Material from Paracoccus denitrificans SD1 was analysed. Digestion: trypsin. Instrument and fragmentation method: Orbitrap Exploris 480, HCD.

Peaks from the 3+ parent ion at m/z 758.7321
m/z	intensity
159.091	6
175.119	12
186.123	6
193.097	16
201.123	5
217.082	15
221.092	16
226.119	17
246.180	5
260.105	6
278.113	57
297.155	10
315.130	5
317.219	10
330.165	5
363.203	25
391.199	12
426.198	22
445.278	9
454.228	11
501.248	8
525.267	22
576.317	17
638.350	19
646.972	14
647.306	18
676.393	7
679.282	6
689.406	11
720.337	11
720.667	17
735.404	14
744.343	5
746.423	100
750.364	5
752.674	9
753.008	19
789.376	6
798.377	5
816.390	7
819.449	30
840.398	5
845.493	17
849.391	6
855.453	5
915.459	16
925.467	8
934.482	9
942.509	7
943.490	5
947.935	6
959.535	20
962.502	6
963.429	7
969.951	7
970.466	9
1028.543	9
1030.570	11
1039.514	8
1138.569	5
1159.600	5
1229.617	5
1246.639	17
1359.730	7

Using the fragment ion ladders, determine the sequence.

The precursor, m/z 758.7321 with charge state 3+, has neutral mass 2273.174 Da.

y series from the C-terminal end, starting value H2O + H+ (19.018):
y2 246.180: +227.162 = a gap that could be K + V
y3 317.219: +71.039 = A
y4 445.278: +128.059 = Q
y5 576.317: +131.039 = M
y6 689.406: +113.089 = L/I
y7 746.423: +57.017 = G
y8 845.493: +99.070 = V
y9 959.535: +114.042 = N
y10 1030.570: +71.035 = A
y11 1159.600: +129.030 = E
y12 1246.639: +87.039 = S
y13 1359.730: +113.091 = L/I
Spacing between the final y ion and MH+: 914.45 = an unassigned stretch

b ions in order from the N-terminus, measured from a proton (1.007):
b2 221.092: +220.085 = a gap that could be G + Y
b3 278.113: +57.021 = G
b4 391.199: +113.086 = L/I
b ion 816.390: +425.191 = an unassigned stretch
b ion 915.459: +99.069 = V
b ion 1028.543: +113.084 = L/I

These steps get as far as <220.085>GL<425.191>VLSEANVGLMQA<227.162>, leaving the gaps open. L is written for L/I.

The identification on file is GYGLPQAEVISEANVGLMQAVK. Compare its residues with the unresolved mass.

Gap 220.085 -> GY (220.085)
Gap 425.191 -> PQAE (425.191)
Gap 227.162 -> VK (227.163)
Whole peptide: calculated 2273.173 Da, measured 2273.174.

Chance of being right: 0.99
Explained peaks: a2 (193.097), int(IS) (201.123), int(SE) (217.082), b2 (221.092), int(PQ) (226.119), y2 (246.180), b3-H2O (260.105), b3 (278.113), int(PQA) (297.155), int(EAN) (315.130), y3 (317.219), int(ISE) (330.165), a4 (363.203), b4 (391.199), int(PQAE) (426.198), y4 (445.278), int(PQAEV) (525.267), y5 (576.317), int(PQAEVI) (638.350), y6 (689.406), y7 (746.423), b8-H2O (798.377), b8 (816.390), y8 (845.493), b9 (915.459), y18^2 (942.509), y9 (959.535), b10 (1028.543), y10 (1030.570), y11 (1159.600), y12-NH3 (1229.617), y12 (1246.639), y13 (1359.730)